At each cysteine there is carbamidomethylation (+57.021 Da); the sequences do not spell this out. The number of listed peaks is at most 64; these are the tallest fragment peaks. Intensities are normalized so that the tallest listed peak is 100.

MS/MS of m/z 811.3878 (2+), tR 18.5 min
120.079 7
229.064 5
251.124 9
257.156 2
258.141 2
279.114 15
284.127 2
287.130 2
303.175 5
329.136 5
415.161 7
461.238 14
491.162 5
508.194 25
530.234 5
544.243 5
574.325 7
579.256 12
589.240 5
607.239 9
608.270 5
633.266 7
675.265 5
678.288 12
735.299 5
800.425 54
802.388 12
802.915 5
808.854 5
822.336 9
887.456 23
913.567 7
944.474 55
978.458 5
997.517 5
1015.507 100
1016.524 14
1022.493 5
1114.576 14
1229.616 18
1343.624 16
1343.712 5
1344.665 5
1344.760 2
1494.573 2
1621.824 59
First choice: FMNDVAGSPELGTAGR - secure
Formula: C68H108N20O24S
Monoisotopic mass: 1620.7566 Da
Matched intensity: 68%
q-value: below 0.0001
Observed mass: 1620.761 Da
Residues whose order the peaks leave open: F1-M2, P9-E10, G12-T13, A14-R16
What each peak is: [(1015.507, "y11"), (944.474, "y10"), (800.425, "y8"), (887.456, "y9"), (1229.616, "y13"), (1343.624, "y14"), (279.114, "b2"), (461.238, "y5"), (1114.576, "y12"), (579.256, "a5"), (678.288, "b6"), (802.388, "precursor-H2O²⁺"), (607.239, "b5"), (251.124, "a2"), (822.336, "b8"), (120.079, "imm(F)"), (574.325, "y6"), (303.175, "y3"), (491.162, "b4-NH3"), (589.240, "b5-H2O"), (735.299, "b7"), (287.130, "int(GTAG)")]

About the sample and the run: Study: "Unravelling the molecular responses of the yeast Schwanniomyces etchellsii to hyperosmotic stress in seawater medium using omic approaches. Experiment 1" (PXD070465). Recorded for this sample: organism: Schwanniomyces etchellsii; strain: CECT 11406; material: yeast cells. Digestion was done with trypsin. Instrument: TripleTOF 6600+.